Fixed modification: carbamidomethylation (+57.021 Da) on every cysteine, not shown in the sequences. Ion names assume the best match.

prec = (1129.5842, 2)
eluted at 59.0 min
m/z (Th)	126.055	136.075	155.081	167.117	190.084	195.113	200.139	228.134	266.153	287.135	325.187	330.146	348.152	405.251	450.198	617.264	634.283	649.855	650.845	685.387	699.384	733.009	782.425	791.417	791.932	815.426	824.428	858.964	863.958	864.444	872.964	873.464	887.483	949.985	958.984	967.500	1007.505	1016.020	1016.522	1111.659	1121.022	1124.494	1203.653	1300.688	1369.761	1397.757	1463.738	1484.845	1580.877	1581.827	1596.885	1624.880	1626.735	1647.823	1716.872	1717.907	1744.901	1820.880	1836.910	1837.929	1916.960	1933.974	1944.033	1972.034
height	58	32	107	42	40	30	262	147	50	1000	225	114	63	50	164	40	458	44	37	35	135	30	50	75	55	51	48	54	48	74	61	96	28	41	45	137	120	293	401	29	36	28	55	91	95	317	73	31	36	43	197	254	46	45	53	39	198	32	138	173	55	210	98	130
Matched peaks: y2 +GN at 190.084; y3 +P at 287.135; y4 +Y at 450.198; y6 +PS at 634.283; y12 at 1300.688; y12^2 at 650.845; y13 +Y at 1463.738; y16 +PLY at 1836.910; y17 +P at 1933.974; y17^2 at 967.500; y18^2 +P at 1016.020; b2 +NL at 228.134; b3 +P at 325.187; b14 at 1624.880; b17 +PSY at 1972.034; y6-NH3 at 617.264; y17-NH3 at 1916.960; y17-NH3^2 at 958.984; y18-NH3^2 at 1007.505; a2 at 200.139; a14 at 1596.885; a17 at 1944.033; PG internal at 155.081; PP-CO internal at 167.117; PP internal at 195.113; LPPP internal at 405.251; imm Y at 136.075; y18^2 iso1 at 1016.522; y16 iso1 at 1837.929
Interpretation: NLPPPLYYRPVNTVPSYPGN
Confidence: 90%
Could also be: none close
PTMs: none; Theoretical neutral mass: 2257.1532 Da; Error: +0.3 ppm; Share of listed intensity explained: 69%; Neutral mass: 2257.154 Da; Order taken from the database: N1-L2, P5-Y7, R9-V14, P15-S16, G19-N20

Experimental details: Organism: Homo sapiens. Ions fragmented via HCD.